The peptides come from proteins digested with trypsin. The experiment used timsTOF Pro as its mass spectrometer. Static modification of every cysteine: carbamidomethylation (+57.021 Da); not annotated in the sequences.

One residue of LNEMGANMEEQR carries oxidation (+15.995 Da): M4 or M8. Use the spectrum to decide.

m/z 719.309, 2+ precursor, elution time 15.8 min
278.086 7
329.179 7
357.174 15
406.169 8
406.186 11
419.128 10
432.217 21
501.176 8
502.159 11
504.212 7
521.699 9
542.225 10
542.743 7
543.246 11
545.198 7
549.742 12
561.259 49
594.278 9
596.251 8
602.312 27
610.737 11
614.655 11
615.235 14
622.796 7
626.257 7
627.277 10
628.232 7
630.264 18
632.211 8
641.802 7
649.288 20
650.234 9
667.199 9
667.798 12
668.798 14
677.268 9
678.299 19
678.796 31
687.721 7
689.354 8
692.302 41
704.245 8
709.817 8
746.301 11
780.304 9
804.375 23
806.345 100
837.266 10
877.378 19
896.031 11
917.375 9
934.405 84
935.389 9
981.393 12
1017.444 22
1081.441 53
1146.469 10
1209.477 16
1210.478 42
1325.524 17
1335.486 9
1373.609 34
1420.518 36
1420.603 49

The site is M4, and the peptide is written LNEM[+15.9949]GANMEEQR. The assignment to M4 agrees with y5+ at 692.302, y6+ at 806.345 and y8+ at 934.405, while the assignment to M8 does not.

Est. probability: 0.99
Fragment annotation:
a3+ 329.179
b3+ 357.174
y3+ 432.217
b4+ 504.212
y4-H2O+ 543.246
y4+ 561.259
b6-NH3+ 615.235
y5+ 692.302
b7+ 746.301
y6+ 806.345
y7+ 877.378
y8-NH3+ 917.375
y8+ 934.405
y9-CH4SO+ 1017.444
y9+ 1081.441
y10+ 1210.478